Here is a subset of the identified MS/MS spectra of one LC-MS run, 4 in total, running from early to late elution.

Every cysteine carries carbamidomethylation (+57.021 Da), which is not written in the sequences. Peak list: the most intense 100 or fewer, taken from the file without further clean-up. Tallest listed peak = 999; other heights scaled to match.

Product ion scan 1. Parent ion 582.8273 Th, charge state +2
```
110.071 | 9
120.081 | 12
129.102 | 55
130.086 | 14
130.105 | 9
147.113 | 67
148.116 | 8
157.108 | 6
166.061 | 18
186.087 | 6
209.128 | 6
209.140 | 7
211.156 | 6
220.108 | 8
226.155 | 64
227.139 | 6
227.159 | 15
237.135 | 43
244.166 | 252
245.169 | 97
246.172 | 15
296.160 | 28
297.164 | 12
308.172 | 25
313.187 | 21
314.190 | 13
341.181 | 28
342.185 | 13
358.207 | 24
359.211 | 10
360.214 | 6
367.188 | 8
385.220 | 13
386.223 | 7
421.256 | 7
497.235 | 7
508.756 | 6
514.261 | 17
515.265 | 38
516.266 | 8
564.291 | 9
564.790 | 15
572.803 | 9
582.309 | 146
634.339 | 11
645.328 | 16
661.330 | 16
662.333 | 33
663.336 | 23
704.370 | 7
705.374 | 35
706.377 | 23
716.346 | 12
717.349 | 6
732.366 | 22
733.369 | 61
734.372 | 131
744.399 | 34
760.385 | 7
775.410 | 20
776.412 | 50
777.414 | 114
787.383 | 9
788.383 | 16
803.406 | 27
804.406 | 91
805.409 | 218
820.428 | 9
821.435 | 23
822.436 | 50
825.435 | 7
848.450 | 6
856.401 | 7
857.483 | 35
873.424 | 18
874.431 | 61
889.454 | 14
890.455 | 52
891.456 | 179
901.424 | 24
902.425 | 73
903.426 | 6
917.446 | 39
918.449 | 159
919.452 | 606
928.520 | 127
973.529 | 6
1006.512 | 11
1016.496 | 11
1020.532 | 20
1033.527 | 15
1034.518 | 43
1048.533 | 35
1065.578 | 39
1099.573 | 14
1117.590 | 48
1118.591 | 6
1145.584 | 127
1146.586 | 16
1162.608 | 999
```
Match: VHAIVNGTPTR [90%]
Modifications: none; Chemical formula: C50H85N17O15; Precursor error: -0.9 ppm; Backbone bonds with an ion: 5 of 10; Residues whose order the peaks leave open: N6-R11
Labelled peaks:
y6	645.33
y7	744.40
y8	857.48
y9	928.52
y10	1065.58
b2	237.14
b3	308.17
b4	421.26
y1-H2O	157.11
y5-NH3	514.26
b8-NH3	775.41
a2	209.14
immonium H	110.07

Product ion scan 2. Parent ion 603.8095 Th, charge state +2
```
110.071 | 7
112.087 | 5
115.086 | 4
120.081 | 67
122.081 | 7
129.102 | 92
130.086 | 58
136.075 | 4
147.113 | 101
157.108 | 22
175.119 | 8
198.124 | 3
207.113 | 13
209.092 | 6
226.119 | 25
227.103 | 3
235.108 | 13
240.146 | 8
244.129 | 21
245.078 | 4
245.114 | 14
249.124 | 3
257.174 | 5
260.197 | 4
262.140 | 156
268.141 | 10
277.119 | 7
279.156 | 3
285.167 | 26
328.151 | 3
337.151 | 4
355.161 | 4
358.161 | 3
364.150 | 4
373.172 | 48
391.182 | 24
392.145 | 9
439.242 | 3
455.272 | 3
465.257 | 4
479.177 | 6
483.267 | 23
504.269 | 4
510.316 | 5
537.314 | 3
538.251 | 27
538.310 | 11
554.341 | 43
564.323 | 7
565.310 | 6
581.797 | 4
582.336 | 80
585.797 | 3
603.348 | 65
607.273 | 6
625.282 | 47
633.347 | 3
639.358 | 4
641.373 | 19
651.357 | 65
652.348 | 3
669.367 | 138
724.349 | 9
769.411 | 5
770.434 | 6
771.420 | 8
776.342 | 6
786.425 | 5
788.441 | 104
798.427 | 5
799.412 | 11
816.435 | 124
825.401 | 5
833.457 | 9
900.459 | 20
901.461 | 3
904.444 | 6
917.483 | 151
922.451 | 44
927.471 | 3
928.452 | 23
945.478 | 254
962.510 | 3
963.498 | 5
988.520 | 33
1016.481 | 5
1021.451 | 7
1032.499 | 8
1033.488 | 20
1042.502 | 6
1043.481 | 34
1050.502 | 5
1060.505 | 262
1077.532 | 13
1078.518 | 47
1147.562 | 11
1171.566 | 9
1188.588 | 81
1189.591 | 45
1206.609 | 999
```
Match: RQPTVSFEDK [99%]
Modifications: none; Chemical formula: C52H83N15O18; Precursor error: +0.3 ppm; Backbone bonds with an ion: 9 of 9; Residues whose order the peaks leave open: none
Labelled peaks:
y1	147.11
y2	262.14
y3	391.18
y4	538.25
y5	625.28
y6	724.35
y7	825.40
y8	922.45
y9	1050.50
b2	285.17
b4	483.27
b5	582.34
b6	669.37
b7	816.44
b8	945.48
b9	1060.51
y1-H2O	129.10
y1-NH3	130.09
y2-H2O	244.13
y2-NH3	245.11
y3-H2O	373.17
y5-H2O	607.27
y8-H2O	904.44
y9-H2O	1032.50
y9-NH3	1033.49
b2-NH3	268.14
b4-H2O	465.26
b5-H2O	564.32
b5-NH3	565.31
b6-H2O	651.36
b7-H2O	798.43
b7-NH3	799.41
b8-H2O	927.47
b8-NH3	928.45
b9-H2O	1042.50
b9-NH3	1043.48
a2	257.17
a4	455.27
a5	554.34
a6	641.37
a7	788.44
a8	917.48
parent	1206.61
internal QP-CO	198.12
internal SF-CO	207.11
internal QP	226.12
internal SF	235.11
internal ED	245.08
internal FE-CO	249.12
internal FE	277.12
internal SFE	364.15
internal FED	392.15
internal SFED	479.18
immonium R-NH3	112.09
immonium F	120.08

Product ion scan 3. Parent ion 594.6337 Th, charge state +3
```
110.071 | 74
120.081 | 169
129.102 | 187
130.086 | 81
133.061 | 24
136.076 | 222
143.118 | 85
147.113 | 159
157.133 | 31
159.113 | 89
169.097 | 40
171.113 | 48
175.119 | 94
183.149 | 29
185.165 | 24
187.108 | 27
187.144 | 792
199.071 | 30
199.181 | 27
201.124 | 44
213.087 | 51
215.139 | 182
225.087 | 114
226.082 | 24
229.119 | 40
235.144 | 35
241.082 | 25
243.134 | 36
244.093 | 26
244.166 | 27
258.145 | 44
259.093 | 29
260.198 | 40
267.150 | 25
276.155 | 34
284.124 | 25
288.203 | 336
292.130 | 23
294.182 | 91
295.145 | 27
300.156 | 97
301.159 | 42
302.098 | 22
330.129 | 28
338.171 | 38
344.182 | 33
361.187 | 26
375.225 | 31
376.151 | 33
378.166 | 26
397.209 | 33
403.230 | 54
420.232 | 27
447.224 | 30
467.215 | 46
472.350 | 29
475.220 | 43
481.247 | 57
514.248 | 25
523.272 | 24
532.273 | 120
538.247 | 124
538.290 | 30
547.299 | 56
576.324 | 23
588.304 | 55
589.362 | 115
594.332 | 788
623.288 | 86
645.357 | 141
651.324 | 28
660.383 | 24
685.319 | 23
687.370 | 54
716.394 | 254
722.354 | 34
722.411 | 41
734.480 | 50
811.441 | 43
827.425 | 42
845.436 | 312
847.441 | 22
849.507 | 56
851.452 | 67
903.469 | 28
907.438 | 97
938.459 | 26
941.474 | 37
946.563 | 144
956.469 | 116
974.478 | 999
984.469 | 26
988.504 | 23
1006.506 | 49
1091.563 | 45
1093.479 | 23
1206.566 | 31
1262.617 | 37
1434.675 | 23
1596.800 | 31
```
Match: VYDADLVVGQVNYNGR [90%]
Modifications: none; Chemical formula: C78H120N22O26; Precursor error: +2.7 ppm; Backbone bonds with an ion: 6 of 15; Residues whose order the peaks leave open: V1-D3, A4-V7, G9-Q10, N12-G15
Labelled peaks:
y1	175.12
y5	623.29
y6	722.35
y8	907.44
y9	1006.51
b3	378.17
a2	235.14
immonium Y	136.08

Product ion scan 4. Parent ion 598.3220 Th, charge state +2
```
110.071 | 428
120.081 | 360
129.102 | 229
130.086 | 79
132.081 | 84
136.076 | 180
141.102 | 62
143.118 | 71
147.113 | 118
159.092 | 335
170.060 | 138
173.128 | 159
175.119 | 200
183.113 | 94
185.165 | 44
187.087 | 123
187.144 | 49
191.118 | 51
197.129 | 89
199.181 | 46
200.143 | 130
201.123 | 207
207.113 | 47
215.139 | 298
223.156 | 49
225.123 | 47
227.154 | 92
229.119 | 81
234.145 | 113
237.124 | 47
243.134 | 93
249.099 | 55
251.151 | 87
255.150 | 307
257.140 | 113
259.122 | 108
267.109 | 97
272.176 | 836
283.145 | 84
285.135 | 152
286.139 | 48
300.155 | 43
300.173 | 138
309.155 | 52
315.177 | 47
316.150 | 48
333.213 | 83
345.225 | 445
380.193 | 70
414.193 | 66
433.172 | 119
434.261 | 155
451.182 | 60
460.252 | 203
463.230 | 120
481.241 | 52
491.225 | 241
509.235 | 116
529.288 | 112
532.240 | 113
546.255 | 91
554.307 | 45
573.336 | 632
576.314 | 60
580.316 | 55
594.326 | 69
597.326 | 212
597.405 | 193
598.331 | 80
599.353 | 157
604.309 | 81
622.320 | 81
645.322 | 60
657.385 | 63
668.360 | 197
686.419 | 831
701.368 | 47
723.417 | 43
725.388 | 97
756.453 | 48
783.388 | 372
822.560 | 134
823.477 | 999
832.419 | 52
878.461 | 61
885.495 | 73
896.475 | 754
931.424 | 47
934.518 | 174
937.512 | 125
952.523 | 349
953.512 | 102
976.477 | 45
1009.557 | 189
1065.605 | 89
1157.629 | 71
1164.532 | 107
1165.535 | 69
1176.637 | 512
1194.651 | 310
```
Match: WIIDAYTVSK [99%]
Modifications: none; Chemical formula: C57H86N12O16; Precursor error: +0.8 ppm; Backbone bonds with an ion: 8 of 9; Residues whose order the peaks leave open: A5-Y6
Labelled peaks:
y1	147.11
y2	234.15
y3	333.21
y4	434.26
y6	668.36
y7	783.39
y8	896.48
y9	1009.56
b2	300.17
y1-H2O	129.10
y1-NH3	130.09
y8-H2O	878.46
a2	272.18
internal IDA	300.16
internal DAYT	451.18
immonium Y	136.08
immonium W	159.09

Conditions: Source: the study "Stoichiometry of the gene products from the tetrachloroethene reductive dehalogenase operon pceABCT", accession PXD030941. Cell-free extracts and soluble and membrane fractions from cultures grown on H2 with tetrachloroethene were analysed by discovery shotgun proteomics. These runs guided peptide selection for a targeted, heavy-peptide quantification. Digestion protease: trypsin. Mass spectrometer: Orbitrap Exploris 480.